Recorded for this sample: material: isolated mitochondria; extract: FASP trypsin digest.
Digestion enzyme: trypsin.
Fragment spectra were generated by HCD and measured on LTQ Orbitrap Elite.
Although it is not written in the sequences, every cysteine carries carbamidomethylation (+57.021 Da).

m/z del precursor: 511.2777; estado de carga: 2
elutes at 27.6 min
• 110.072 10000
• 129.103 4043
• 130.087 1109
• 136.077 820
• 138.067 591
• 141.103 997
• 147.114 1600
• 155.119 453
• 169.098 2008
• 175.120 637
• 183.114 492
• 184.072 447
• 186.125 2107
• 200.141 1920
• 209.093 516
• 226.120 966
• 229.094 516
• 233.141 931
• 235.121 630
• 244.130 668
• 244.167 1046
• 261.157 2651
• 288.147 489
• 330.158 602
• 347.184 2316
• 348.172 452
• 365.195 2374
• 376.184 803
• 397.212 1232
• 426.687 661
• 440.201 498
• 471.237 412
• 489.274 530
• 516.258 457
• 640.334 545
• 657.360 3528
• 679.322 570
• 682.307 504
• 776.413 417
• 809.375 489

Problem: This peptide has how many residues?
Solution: Residues: 9.

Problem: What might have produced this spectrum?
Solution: NLHPAIDNK
Reliability: confident

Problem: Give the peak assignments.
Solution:
110.072 → immonium H
129.103 → y1-H2O
130.087 → y1-NH3
141.103 → internal-PA-CO
147.114 → y1
169.098 → internal-PA
200.141 → a2
235.121 → internal-HP
244.130 → y2-NH3
261.157 → y2
347.184 → b3-H2O
348.172 → b3-NH3
365.195 → b3
376.184 → y3
397.212 → internal-PAID
489.274 → y4
516.258 → b5-NH3
640.334 → y6-NH3
657.360 → y6
776.413 → y7-H2O